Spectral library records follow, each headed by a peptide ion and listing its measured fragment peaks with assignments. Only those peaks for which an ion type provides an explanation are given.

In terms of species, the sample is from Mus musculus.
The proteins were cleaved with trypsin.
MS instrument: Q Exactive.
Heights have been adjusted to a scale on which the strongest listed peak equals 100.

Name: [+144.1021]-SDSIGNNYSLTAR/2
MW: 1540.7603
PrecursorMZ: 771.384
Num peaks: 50
112.087 8 imm(R-NH3)
136.076 18 imm(Y)
145.108 31 whole tag
157.108 4 y1-H2O
158.092 18 y1-NH3
172.072 5 internal GN
173.092 6 internal TA
173.128 9 internal SI-CO
175.119 80 y1
201.123 6 internal SI
204.146 22 a1
229.129 12 y2-NH3
232.141 30 b1
246.156 16 y2
250.119 4 internal NY-CO
278.114 6 internal NY
286.115 6 internal GNN
302.170 4 internal SLT
329.158 5 b2-H2O
330.177 12 y3-NH3
347.168 82 b2
347.201 11 y3
392.155 5 internal NNY
406.205 27 a3
416.190 59 b3-H2O
434.200 79 b3
460.289 10 y4
519.289 18 a4
529.273 20 b4-H2O
529.312 4 y5-H2O
547.279 17 b4
604.308 14 b5
710.383 15 y6
718.349 18 b6
762.383 6 precursor-H2O++
762.882 7 precursor-H2O++ iso1
807.401 9 y7-NH3
815.366 5 b7-NH3
824.426 20 y7
832.394 21 b7
921.446 7 y8-NH3
938.470 19 y8
977.481 8 y9-H2O
978.472 13 y9-NH3
995.490 100 y9
1064.476 6 b9-H2O
1108.576 21 y10
1178.582 8 y11-NH3
1195.605 62 y11
1310.629 16 y12
Conf.: 99%

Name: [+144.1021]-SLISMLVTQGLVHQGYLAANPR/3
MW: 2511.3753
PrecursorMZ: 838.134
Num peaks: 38
101.071 9 imm(Q)
104.053 9 imm(M)
110.071 54 imm(H)
136.076 22 imm(Y)
158.093 11 y1-NH3
175.119 30 y1
183.113 14 internal IS-H2O
191.085 13 internal SM-CO
201.123 24 internal IS
219.080 12 internal SM
230.114 17 internal TQ
232.140 13 b1
255.145 28 y2-NH3
266.125 14 internal HQ
272.172 31 y2
287.135 20 internal TQG
317.233 19 a2
332.163 14 internal ISM
345.226 55 b2
458.311 36 b3
527.334 38 b4-H2O
528.290 25 y5
545.342 33 b4
563.791 19 y10++
648.388 14 a5
658.369 50 b5-H2O
676.383 42 b5
789.467 82 b6
804.439 27 y7
861.459 100 y8
888.536 26 b7
989.513 62 y9
1126.575 81 y10
1225.643 33 y11
1395.753 21 y13
1396.758 30 y13 iso1
1523.804 17 y14
1624.854 19 y15
Conf.: 99%